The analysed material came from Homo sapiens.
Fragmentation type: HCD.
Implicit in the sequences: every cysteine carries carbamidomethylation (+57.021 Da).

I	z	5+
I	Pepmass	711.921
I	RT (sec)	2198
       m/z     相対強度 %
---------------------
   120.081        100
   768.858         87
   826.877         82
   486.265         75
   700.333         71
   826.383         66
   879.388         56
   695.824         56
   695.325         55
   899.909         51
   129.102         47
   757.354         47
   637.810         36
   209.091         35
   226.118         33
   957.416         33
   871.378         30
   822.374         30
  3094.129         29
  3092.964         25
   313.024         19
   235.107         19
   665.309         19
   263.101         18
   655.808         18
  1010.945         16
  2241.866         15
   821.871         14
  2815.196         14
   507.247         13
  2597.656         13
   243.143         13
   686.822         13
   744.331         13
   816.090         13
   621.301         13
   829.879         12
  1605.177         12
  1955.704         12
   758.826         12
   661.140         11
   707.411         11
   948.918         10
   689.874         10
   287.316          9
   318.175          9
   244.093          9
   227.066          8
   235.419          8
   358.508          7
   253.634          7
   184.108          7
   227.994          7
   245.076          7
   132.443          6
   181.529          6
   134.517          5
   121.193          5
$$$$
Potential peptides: {"NKPSIDDSRPMSANEDFDFDTEEKATEPANGK": 0.90}
Molecular formula: C148H227N41O59S
Matched intensity: 71%
Bonds covered: 13 of 31
Source protein: Putative ankyrin repeat domain-containing protein 26-like protein (ANKRD26P1, Q6NSI1)
Protein positions: 269-300
Protein's organism: Homo sapiens
Measured neutral mass: 3554.569 Da
Residues the ladder does not order: N1-K2, P3-R9, P10-M11, S12-A13, T21-E27, P28-A29, N30-K32
What each peak is: 120.081: imm. F | 129.102: y1-H2O | 226.118: b2-NH3 | 227.066: int. ED-H2O | 235.107: int. DF-CO | 243.143: b2 | 244.093: int. NE | 245.076: int. ED | 263.101: int. DF | 318.175: y3 | 486.265: y5 | 507.247: b9++ | 621.301: b11++ | 637.810: y12++ | 655.808: b12-H2O++ | 695.325: y13++ | 695.824: y13++ iso1 | 700.333: b13++ | 757.354: b14++ | 768.858: y14++ | 821.871: b15++ | 826.383: y15++ | 826.877: y15++ iso1 | 879.388: b16++ | 899.909: y16++ | 948.918: y17-NH3++ | 957.416: y17++